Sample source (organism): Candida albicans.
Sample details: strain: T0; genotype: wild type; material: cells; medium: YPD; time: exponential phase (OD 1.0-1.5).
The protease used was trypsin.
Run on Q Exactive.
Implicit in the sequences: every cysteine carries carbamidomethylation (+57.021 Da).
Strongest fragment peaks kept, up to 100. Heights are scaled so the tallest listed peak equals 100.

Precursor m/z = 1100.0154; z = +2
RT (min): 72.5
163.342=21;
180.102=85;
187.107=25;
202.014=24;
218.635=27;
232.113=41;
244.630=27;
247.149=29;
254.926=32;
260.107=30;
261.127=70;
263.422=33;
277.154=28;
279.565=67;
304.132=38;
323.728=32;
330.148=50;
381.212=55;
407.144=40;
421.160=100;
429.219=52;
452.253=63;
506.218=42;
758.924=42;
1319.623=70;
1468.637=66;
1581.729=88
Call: IM(+15.99)CVVNFNNYEYAIAAYK, 0.90
PTMs: oxidation on M2; Backbone bonds with an ion: 5 of 17; Protein: Large ribosomal subunit protein mL67 (MHR1, Q5A2A2); Residues: 95-112; Taxon: Candida albicans; Precursor neutral mass: 2198.016 Da; Order not fixed by the main ion series: I1-M2, V4-F7, N8-I14, A16-K18
Ions assigned: {"b2": 261.127, "y3": 381.212, "int. M(+15.99)CV": 407.144, "b3": 421.160, "y4": 452.253, "y11": 1319.623}